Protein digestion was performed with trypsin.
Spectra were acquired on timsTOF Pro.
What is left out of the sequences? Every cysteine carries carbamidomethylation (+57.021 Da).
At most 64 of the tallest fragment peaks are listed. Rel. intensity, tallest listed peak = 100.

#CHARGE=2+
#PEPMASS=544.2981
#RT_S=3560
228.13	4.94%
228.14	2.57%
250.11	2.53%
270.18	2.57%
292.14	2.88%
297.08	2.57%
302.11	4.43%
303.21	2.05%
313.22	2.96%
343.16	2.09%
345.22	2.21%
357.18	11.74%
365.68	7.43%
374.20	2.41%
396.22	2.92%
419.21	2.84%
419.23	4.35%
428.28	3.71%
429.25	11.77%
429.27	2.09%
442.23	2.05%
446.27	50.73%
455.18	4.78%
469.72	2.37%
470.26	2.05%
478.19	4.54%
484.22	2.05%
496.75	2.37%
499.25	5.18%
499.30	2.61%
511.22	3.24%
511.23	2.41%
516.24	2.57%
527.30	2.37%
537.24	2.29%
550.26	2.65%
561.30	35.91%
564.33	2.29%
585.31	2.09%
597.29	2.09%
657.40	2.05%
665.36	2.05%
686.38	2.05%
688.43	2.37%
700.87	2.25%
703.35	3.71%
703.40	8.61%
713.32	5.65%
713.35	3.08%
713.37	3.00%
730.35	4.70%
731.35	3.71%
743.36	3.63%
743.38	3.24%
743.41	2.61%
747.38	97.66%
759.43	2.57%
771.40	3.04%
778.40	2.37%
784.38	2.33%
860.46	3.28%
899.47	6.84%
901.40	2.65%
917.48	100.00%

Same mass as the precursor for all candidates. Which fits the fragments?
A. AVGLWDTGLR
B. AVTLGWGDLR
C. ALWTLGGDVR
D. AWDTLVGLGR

Answer: A
The b and y ions that match come to 10 for A, 2 for B, 0 for C and 2 for D.

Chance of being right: 99%
Interpreted peaks: 345.22 -> y3, 446.27 -> y4, 561.30 -> y5, 747.38 -> y6, 374.20 -> y6++, 860.46 -> y7, 917.48 -> y8, 228.13 -> b3, 527.30 -> b5, 743.38 -> b7, 429.25 -> y4-NH3, 730.35 -> y6-NH3, 365.68 -> y6-NH3++, 899.47 -> y8-H2O, 270.18 -> int(VGL), 516.24 -> int(LWDT)